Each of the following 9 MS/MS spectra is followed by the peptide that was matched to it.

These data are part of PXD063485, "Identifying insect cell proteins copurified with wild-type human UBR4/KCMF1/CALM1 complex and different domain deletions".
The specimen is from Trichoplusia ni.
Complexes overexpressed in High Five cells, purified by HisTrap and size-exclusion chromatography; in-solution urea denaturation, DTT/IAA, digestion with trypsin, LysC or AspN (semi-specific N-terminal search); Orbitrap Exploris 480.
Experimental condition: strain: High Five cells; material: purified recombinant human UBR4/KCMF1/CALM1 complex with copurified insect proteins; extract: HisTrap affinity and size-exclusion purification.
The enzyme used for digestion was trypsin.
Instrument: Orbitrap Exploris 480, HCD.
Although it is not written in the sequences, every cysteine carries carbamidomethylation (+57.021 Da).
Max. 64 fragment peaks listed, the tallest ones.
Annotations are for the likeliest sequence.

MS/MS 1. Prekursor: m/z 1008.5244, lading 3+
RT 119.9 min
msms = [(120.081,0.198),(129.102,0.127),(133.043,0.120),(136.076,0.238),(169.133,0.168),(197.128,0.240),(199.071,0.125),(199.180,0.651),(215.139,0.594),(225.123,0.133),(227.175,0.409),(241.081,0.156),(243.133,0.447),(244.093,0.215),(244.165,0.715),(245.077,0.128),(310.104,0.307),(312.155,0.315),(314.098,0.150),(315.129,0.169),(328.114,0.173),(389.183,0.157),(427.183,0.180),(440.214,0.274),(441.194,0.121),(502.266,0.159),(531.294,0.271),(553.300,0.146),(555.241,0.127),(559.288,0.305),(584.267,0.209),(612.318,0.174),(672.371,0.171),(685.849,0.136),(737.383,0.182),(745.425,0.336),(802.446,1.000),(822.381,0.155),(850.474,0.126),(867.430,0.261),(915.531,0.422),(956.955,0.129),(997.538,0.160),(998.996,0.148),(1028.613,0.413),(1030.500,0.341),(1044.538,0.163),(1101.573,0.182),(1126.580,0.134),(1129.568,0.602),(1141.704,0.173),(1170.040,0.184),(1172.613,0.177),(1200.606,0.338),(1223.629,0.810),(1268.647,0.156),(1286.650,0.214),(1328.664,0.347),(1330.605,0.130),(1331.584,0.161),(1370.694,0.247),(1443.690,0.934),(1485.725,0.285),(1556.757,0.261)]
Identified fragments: y2+ at 244.165 | y7+ at 745.425 | y8+ at 802.446 | y9+ at 915.531 | y10+ at 1028.613 | y11+ at 1141.704 | b7+ at 867.430 | b8+ at 1030.500 | b9+ at 1129.568 | b10+ at 1200.606 | b11+ at 1328.664 | b12+ at 1443.690 | y1-H2O+ at 129.102 | a9+ at 1101.573 | a10+ at 1172.613 | int DPV at 312.155 | int AQD at 315.129 | int GPAY at 389.183 | int DPVD at 427.183 | int QDPV at 440.214 | int PAYGI at 502.266 | int PVDQL at 553.300 | imm(F) at 120.081 | imm(Y) at 136.076
Call: AYLRDFTYVAQDPVDQLLLGPAYGIPK 90%
Elemental formula: C142H215N33O40; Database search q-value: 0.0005; Measured neutral mass: 3022.551 Da

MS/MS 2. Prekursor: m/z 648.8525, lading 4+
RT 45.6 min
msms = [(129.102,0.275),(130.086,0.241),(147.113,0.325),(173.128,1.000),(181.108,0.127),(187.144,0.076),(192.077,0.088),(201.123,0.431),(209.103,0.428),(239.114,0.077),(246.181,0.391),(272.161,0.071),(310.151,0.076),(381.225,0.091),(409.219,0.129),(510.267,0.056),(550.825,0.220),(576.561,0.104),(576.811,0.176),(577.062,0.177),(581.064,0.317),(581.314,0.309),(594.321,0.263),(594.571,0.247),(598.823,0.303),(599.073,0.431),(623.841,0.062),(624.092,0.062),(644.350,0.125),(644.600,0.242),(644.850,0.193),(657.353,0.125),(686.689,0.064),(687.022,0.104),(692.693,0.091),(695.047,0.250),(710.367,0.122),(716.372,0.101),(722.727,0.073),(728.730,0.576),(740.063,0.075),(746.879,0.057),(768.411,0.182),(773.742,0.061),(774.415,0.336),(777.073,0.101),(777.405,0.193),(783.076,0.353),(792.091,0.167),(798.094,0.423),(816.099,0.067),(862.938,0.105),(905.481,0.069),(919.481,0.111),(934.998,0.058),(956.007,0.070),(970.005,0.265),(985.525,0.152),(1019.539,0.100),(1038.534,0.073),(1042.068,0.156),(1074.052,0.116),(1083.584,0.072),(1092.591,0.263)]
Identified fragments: y1+ at 147.113 | y2+ at 246.181 | y9++ at 550.825 | y16++ at 934.998 | y17++ at 985.525 | y17+++ at 657.353 | y18++ at 1042.068 | y18+++ at 695.047 | y19++ at 1092.591 | y19+++ at 728.730 | y20+++ at 774.415 | y20++++ at 581.064 | y21+++ at 798.094 | y21++++ at 598.823 | b2+ at 201.123 | b3+ at 272.161 | b4+ at 409.219 | b5+ at 510.267 | b14++ at 746.879 | b20+++ at 740.063 | b21+++ at 783.076 | b22+++ at 816.099 | y1-H2O+ at 129.102 | y1-NH3+ at 130.086 | y19-H2O++ at 1083.584 | a2+ at 173.128 | a4+ at 381.225 | parent-H2O++++ at 644.350 | parent-NH3++++ at 644.600 | int AH-CO at 181.108 | int AH at 209.103 | int HT at 239.114 | int AHT at 310.151 | y20++++ iso1 at 581.314 | y21++++ iso1 at 599.073 | parent-NH3++++ iso1 at 644.850
Call: TVAHTLTSSATRHEQRVLTQEVK 90%
Elemental formula: C109H186N36O37; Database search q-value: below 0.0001; Measured neutral mass: 2591.381 Da

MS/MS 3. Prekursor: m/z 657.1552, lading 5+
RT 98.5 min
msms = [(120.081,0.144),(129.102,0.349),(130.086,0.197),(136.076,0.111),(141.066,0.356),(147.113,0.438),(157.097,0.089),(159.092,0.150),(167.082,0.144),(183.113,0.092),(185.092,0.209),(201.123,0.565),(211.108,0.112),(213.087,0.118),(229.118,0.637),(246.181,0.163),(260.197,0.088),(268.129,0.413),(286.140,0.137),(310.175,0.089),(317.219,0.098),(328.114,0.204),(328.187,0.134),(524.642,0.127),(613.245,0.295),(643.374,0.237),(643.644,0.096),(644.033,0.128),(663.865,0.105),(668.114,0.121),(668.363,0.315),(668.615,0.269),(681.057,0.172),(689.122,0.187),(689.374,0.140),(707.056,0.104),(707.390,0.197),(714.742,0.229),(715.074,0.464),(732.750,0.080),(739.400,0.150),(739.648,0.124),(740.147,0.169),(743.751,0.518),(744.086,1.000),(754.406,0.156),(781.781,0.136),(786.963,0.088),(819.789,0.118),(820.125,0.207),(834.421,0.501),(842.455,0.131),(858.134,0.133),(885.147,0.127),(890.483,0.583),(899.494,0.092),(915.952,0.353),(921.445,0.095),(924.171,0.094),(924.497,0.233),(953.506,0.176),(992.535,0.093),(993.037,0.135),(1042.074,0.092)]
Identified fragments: y1+ at 147.113 | y2+ at 246.181 | y3+ at 317.219 | y13+++ at 524.642 | y17+++ at 681.057 | y18+++ at 714.742 | y19+++ at 743.751 | y21+++ at 819.789 | y22+++ at 858.134 | y23+++ at 890.483 | y24+++ at 924.171 | b2+ at 229.118 | b3+ at 328.187 | y1-H2O+ at 129.102 | y1-NH3+ at 130.086 | y15-NH3++ at 899.494 | b2-H2O+ at 211.108 | b3-H2O+ at 310.175 | a2+ at 201.123 | int PST-H2O at 268.129 | int PST at 286.140 | int PDD at 328.114 | int PSTPDD at 613.245 | y18+++ iso1 at 715.074 | y19+++ iso1 at 744.086 | y21+++ iso1 at 820.125
Call: EVVPSTPDDLSTLLQDCRLVRKDDLVAVK 99%
Elemental formula: C141H241N39O48S; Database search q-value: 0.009; Measured neutral mass: 3280.740 Da

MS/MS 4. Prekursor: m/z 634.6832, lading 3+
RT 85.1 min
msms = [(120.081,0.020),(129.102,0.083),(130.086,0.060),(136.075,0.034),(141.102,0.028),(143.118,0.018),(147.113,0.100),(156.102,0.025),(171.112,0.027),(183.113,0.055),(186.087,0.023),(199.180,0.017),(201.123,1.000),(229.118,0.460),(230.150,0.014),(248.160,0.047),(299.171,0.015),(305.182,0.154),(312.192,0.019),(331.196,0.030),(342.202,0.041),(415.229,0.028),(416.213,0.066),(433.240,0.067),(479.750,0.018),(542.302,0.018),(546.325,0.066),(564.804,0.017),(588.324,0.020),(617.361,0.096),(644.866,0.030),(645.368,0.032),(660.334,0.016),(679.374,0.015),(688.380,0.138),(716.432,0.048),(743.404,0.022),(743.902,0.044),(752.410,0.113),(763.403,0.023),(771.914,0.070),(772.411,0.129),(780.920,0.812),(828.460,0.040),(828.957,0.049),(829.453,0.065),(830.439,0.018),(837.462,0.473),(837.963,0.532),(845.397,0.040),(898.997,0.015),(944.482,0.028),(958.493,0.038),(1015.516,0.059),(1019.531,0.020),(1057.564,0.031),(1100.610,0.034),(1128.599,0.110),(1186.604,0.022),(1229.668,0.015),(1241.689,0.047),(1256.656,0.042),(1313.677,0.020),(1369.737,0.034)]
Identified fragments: y1+ at 147.113 | y2+ at 248.160 | y3+ at 305.182 | y4+ at 433.240 | y5+ at 546.325 | y6+ at 617.361 | y7+ at 716.432 | y10+ at 1019.531 | y11++ at 588.324 | y12++ at 644.866 | y13++ at 688.380 | y14++ at 752.410 | y15++ at 780.920 | y16++ at 837.462 | b2+ at 229.118 | b3+ at 342.202 | b10+ at 1057.564 | b11+ at 1186.604 | y1-H2O+ at 129.102 | y1-NH3+ at 130.086 | y2-H2O+ at 230.150 | y4-H2O+ at 415.229 | y4-NH3+ at 416.213 | y13-H2O++ at 679.374 | y14-H2O++ at 743.404 | y14-NH3++ at 743.902 | y15-H2O++ at 771.914 | y15-NH3++ at 772.411 | a2+ at 201.123 | int LG-CO at 143.118 | int LG at 171.112 | int GQ at 186.087 | int LGQ at 299.171 | y12++ iso1 at 645.368 | y16++ iso1 at 837.963
Call: DLLGQSLRSSEVALQGTK 99%
Elemental formula: C80H140N24O29; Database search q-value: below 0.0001; Measured neutral mass: 1901.028 Da

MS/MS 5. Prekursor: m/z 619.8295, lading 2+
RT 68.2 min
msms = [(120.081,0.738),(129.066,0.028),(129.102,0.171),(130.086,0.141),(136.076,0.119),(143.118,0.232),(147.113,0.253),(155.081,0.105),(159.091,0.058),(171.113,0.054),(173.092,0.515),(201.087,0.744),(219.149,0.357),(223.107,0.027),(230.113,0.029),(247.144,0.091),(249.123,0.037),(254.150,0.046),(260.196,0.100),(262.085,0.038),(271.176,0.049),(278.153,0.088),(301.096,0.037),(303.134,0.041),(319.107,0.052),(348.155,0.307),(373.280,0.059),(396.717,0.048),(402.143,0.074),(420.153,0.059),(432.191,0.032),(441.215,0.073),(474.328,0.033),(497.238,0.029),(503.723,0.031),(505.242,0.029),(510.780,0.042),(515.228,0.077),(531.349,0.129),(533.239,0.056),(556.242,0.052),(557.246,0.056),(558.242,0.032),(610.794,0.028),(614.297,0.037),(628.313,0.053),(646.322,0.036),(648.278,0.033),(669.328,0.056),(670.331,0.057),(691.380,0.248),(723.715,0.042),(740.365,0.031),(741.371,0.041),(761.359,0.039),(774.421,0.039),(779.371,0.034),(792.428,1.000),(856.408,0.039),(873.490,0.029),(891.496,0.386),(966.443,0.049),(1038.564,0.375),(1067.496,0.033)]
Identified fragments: y1+ at 147.113 | y2+ at 260.196 | y3+ at 373.280 | y4+ at 474.328 | y5+ at 531.349 | y6+ at 691.380 | y7+ at 792.428 | y7++ at 396.717 | y8+ at 891.496 | y9+ at 1038.564 | b2+ at 201.087 | b3+ at 348.155 | y1-H2O+ at 129.102 | y1-NH3+ at 130.086 | y7-H2O+ at 774.421 | y8-H2O+ at 873.490 | y9-H2O++ at 510.780 | a2+ at 173.092 | int FV-CO at 219.149 | int FV at 247.144 | int TC at 262.085 | int TCG-H2O at 301.096 | int TCG at 319.107 | int TCGT at 420.153 | int CGTI at 432.191 | imm(F) at 120.081
Call: AEFVTCGTILK 90%
Elemental formula: C55H91N13O17S; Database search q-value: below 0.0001; Measured neutral mass: 1237.644 Da

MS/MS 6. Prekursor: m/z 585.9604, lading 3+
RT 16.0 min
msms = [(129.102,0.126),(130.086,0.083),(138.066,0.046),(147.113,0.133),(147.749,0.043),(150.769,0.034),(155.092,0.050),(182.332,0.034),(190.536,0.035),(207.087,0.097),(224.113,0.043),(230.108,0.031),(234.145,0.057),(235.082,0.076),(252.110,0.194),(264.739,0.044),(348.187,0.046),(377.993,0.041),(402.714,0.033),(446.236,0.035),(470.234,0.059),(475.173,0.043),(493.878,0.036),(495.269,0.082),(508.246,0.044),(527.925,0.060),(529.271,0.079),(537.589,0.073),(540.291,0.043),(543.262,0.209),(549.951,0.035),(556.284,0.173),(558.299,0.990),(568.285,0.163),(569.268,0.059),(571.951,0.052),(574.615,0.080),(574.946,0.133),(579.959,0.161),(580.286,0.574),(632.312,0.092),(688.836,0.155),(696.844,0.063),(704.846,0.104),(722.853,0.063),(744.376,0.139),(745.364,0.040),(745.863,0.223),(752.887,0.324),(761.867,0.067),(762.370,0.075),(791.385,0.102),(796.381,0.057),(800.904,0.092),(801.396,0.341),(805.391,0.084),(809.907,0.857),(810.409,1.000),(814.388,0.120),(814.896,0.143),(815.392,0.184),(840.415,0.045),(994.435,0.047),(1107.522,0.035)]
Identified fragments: y1+ at 147.113 | y2+ at 234.145 | y3+ at 348.187 | y8+ at 994.435 | y9+ at 1107.522 | y10++ at 632.312 | y12++ at 752.887 | y13++ at 809.907 | b2+ at 252.110 | b11++ at 704.846 | b12++ at 761.867 | b13++ at 805.391 | y1-H2O+ at 129.102 | y1-NH3+ at 130.086 | y12-NH3++ at 744.376 | y13-H2O++ at 800.904 | y13-NH3++ at 801.396 | b2-NH3+ at 235.082 | b13-H2O++ at 796.381 | a2+ at 224.113 | parent-H2O+++ at 579.959 | parent-NH3+++ at 580.286 | b12++ iso1 at 762.370 | y13++ iso1 at 810.409
Call: HNLQRINCRSENSK 99%
Elemental formula: C69H118N28O24S; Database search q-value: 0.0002; Measured neutral mass: 1754.859 Da

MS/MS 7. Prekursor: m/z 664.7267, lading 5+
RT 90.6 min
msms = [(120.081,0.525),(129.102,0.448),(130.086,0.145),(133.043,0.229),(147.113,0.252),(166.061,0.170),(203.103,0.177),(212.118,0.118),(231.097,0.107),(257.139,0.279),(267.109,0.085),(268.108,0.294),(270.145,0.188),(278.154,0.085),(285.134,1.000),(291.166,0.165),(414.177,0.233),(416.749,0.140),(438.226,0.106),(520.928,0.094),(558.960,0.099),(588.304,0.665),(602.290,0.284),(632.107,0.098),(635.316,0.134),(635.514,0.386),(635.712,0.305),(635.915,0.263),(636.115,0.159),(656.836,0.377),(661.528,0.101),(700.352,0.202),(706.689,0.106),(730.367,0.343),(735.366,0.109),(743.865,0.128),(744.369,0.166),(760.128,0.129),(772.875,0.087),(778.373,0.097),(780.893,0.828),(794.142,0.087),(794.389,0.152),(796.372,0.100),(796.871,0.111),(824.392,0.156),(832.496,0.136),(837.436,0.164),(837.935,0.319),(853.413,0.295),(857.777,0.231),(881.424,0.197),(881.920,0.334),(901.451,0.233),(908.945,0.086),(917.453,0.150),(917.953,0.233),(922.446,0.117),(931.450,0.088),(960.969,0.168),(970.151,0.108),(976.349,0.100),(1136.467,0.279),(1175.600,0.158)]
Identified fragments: y1+ at 147.113 | y3+ at 291.166 | y11+ at 1175.600 | y11++ at 588.304 | y12++ at 656.836 | y12+++ at 438.226 | y13++ at 730.367 | y14++ at 780.893 | y14+++ at 520.928 | y15++ at 837.436 | y16++ at 917.453 | y17++ at 960.969 | y24+++ at 857.777 | y25+++ at 901.451 | y29^5 at 635.316 | b2+ at 285.134 | b3+ at 414.177 | b11++ at 602.290 | b13++ at 700.352 | b14++ at 743.865 | y1-H2O+ at 129.102 | y1-NH3+ at 130.086 | y16-NH3++ at 908.945 | b17-NH3++ at 922.446 | a2+ at 257.139 | int HE at 267.109 | imm(F) at 120.081 | imm(C(cam)) at 133.043 | y29^5 iso1 at 635.514 | y29^5 iso2 at 635.712 | y29^5 iso3 at 635.915 | b14++ iso1 at 744.369 | y15++ iso1 at 837.935 | y16++ iso1 at 917.953
Call: FHEGFMGARIGPVSCLTFHPLRCAMGVGSK 90%
Elemental formula: C146H227N43O38S4; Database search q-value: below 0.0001; Measured neutral mass: 3318.597 Da

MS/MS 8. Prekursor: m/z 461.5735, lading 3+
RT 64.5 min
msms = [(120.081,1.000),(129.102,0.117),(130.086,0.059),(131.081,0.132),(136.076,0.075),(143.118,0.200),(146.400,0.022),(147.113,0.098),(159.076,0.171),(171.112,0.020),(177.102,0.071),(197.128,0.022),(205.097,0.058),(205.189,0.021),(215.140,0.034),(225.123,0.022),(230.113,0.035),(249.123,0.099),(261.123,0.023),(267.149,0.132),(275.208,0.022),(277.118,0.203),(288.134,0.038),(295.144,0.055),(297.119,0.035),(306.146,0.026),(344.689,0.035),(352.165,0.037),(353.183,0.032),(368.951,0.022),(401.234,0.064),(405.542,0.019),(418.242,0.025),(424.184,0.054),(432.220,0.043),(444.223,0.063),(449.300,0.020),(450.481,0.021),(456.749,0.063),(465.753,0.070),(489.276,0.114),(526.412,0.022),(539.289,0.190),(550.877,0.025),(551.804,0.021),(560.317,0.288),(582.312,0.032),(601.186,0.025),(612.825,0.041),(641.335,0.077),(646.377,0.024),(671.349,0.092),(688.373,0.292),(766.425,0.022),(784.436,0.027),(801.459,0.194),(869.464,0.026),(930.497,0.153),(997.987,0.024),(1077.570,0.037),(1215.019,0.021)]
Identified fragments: y1+ at 147.113 | y3+ at 418.242 | y4+ at 489.276 | y5+ at 560.317 | y6+ at 688.373 | y6++ at 344.689 | y7+ at 801.459 | y7++ at 401.234 | y8+ at 930.497 | y8++ at 465.753 | y9+ at 1077.570 | y9++ at 539.289 | y10++ at 612.825 | y11++ at 641.335 | b2+ at 159.076 | b3+ at 306.146 | y1-H2O+ at 129.102 | y1-NH3+ at 130.086 | y6-NH3+ at 671.349 | y7-NH3+ at 784.436 | y8-H2O++ at 456.749 | b3-H2O+ at 288.134 | a2+ at 131.081 | int GF-CO at 177.102 | int GF at 205.097 | int FE-CO at 249.123 | int FF-CO at 267.149 | int FE at 277.118 | int FF at 295.144 | int GFF at 352.165 | int FFE at 424.184 | imm(F) at 120.081
Call: TGFFELQAARDK 99%
Elemental formula: C62H95N17O19; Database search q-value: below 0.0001; Measured neutral mass: 1381.699 Da

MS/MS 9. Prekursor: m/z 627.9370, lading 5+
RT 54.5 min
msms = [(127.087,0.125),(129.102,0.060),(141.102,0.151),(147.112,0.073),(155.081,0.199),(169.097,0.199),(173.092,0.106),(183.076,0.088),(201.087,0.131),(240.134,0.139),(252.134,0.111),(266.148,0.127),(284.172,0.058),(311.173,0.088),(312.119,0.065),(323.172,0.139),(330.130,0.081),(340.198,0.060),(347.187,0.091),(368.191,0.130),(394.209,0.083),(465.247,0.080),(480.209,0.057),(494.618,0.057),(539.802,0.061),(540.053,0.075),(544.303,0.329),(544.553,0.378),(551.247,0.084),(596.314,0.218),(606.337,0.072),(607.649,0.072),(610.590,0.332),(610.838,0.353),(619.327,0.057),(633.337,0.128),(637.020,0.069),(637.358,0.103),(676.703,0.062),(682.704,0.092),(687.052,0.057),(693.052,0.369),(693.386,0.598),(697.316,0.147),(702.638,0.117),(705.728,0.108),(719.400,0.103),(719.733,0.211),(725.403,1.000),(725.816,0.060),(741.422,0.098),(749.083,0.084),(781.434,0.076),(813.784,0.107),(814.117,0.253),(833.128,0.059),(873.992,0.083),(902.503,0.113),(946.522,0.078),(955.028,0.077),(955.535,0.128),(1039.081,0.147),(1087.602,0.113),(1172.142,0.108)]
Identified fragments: y1+ at 147.112 | y2+ at 284.172 | y5+ at 596.314 | y6++ at 347.187 | y18++ at 955.028 | y18+++ at 637.020 | y20++ at 1039.081 | y20+++ at 693.052 | y21++ at 1087.602 | y21+++ at 725.403 | y22+++ at 749.083 | y23+++ at 781.434 | y24+++ at 813.784 | b2+ at 201.087 | b3+ at 330.130 | b8+ at 697.316 | y1-H2O+ at 129.102 | y18-NH3++ at 946.522 | b2-H2O+ at 183.076 | b3-H2O+ at 312.119 | b5-H2O+ at 480.209 | b6-H2O+ at 551.247 | a2+ at 173.092 | int PAA at 240.134 | int GPP at 252.134 | int PPA at 266.148 | int PAAA at 311.173 | int AGPP at 323.172 | int PAAAG at 368.191 | int PAAAGP at 465.247 | y18+++ iso1 at 637.358 | y20+++ iso1 at 693.386 | y24+++ iso1 at 814.117 | y18++ iso1 at 955.535
Call: EAEPAAAGPPAPPAPPAARASRQLPAPPSQHK 90%
Elemental formula: C138H219N43O41; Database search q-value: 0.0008; Measured neutral mass: 3134.649 Da